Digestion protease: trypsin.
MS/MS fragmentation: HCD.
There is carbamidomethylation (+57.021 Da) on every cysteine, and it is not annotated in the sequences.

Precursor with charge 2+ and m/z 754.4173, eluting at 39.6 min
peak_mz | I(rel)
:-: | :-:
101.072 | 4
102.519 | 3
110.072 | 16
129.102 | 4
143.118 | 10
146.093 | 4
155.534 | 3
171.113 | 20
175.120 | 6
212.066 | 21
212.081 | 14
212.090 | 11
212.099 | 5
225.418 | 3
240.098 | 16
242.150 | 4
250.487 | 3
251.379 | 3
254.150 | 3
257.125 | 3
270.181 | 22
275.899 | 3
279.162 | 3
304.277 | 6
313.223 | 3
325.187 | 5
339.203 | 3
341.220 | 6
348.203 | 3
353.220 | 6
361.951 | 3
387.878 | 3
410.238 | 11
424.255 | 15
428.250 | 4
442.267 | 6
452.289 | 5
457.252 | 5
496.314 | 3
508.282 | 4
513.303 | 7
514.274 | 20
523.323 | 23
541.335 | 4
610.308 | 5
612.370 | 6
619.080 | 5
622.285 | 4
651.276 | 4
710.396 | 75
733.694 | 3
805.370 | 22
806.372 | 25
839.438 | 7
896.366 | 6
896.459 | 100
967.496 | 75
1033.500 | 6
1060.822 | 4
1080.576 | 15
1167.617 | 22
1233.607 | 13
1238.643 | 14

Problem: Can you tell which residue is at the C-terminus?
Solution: R, arginine.

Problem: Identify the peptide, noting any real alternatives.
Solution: {"AVVASLAGEPVGPGQR": "99%"}

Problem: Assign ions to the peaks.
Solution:
* 175.120 = y1
* 457.252 = y4
* 514.274 = y5
* 710.396 = y7
* 839.438 = y8
* 896.459 = y9
* 967.496 = y10
* 1080.576 = y11
* 1167.617 = y12
* 1238.643 = y13
* 171.113 = b2
* 270.181 = b3
* 341.220 = b4
* 428.250 = b5
* 541.335 = b6
* 612.370 = b7
* 410.238 = b5-H2O
* 523.323 = b6-H2O
* 143.118 = a2
* 313.223 = a4
* 242.150 = internal LAG
* 254.150 = internal PVG
* 101.072 = Q immonium